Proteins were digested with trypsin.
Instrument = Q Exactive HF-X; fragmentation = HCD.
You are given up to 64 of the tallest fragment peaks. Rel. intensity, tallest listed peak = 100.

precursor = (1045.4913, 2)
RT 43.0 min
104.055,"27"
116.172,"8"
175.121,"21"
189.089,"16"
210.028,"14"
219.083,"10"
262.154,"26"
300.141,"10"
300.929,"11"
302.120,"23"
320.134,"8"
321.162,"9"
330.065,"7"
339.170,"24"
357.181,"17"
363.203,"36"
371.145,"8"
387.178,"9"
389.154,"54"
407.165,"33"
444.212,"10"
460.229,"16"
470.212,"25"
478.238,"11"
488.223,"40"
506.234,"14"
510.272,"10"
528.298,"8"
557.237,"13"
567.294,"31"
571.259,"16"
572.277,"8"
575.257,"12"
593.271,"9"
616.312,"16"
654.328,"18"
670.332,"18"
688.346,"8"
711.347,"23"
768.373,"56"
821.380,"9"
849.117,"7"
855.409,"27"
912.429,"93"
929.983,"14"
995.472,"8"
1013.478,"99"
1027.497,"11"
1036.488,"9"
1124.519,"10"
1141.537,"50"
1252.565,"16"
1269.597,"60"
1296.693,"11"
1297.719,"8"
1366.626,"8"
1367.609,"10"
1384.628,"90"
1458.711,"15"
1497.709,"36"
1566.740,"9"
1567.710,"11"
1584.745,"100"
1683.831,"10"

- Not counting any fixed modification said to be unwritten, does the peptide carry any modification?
  No, nothing to report.

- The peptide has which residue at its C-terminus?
  Arginine [R].

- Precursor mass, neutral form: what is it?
  Multiplying (m/z − 1.00728) by 2 gives a neutral mass of 2088.968 Da.

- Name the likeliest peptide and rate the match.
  {"TSMSVSLDQQTGSGGSGFTSR": 0.99}

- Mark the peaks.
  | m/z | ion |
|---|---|
| 104.055 | imm(M) |
| 175.121 | y1 |
| 189.089 | b2 |
| 219.083 | internal SM |
| 262.154 | y2 |
| 302.120 | b3-H2O |
| 320.134 | b3 |
| 357.181 | internal LDQ |
| 363.203 | y3 |
| 389.154 | b4-H2O |
| 407.165 | b4 |
| 444.212 | internal SLDQ |
| 478.238 | a5 |
| 488.223 | b5-H2O |
| 506.234 | b5 |
| 510.272 | y4 |
| 567.294 | y5 |
| 575.257 | b6-H2O |
| 593.271 | b6 |
| 654.328 | y6 |
| 688.346 | b7-H2O |
| 711.347 | y7 |
| 768.373 | y8 |
| 821.380 | b8 |
| 855.409 | y9 |
| 912.429 | y10 |
| 995.472 | y11-H2O |
| 1013.478 | y11 |
| 1036.488 | precursor-H2O²⁺ |
| 1124.519 | y12-NH3 |
| 1141.537 | y12 |
| 1252.565 | y13-NH3 |
| 1269.597 | y13 |
| 1366.626 | y14-H2O |
| 1367.609 | y14-NH3 |
| 1384.628 | y14 |
| 1497.709 | y15 |
| 1566.740 | y16-H2O |
| 1567.710 | y16-NH3 |
| 1584.745 | y16 |

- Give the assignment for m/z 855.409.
  The ion y9 accounts for m/z 855.409: the last 9 residues (SGGSGFTSR), charge 1+.

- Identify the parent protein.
  GTPase HflX (hflX, A0AB35G029, Leuconostoc gelidum), residues 141 to 161.